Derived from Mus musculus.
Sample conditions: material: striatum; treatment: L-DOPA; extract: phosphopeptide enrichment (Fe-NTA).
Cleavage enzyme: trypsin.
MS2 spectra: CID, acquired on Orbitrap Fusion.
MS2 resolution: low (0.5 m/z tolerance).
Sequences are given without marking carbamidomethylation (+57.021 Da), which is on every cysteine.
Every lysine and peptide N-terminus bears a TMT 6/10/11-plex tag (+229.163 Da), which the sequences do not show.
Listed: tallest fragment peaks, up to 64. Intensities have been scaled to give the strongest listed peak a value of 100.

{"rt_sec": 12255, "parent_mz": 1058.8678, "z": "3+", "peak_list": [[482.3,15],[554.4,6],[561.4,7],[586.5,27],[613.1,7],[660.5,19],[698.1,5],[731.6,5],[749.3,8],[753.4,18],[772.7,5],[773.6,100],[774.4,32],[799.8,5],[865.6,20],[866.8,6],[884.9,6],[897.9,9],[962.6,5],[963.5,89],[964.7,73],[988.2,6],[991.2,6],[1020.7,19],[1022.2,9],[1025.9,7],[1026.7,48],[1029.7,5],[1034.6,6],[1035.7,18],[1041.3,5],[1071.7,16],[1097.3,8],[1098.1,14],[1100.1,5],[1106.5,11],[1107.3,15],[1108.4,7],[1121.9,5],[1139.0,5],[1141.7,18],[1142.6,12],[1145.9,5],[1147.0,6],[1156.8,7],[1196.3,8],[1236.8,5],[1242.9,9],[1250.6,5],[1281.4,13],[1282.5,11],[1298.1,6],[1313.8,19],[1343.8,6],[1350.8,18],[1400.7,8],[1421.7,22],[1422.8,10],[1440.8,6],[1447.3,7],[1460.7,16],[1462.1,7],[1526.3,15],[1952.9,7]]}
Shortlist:
- SDVEIPATVTAFSFEDDSAPLS[Phospho]PLK: 99%
PTMs: phosphorylation on S22
Formula: C134[13C]8H223N28[15N]2O49P
Calculated monoisotopic mass: 3173.5827 Da
Precursor error: -0.4 ppm
Explained intensity: 48%
Backbone bonds with an ion: 13 of 24
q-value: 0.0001
Protein's organism: Mus musculus
Explained peaks:
482.3 → y6++
561.4 → y8++
586.5 → y3+
660.5 → b4+
753.4 → y4+
773.6 → b5+
865.6 → y6-H3PO4+
963.5 → y6+
1026.7 → precursor-H3PO4+++
1034.6 → y7+
1106.5 → b19++
1141.7 → b9+
1142.6 → b9+ M+1
1236.8 → y9+
1242.9 → b10+
1313.8 → b11+
1343.8 → b23++
1460.7 → b12+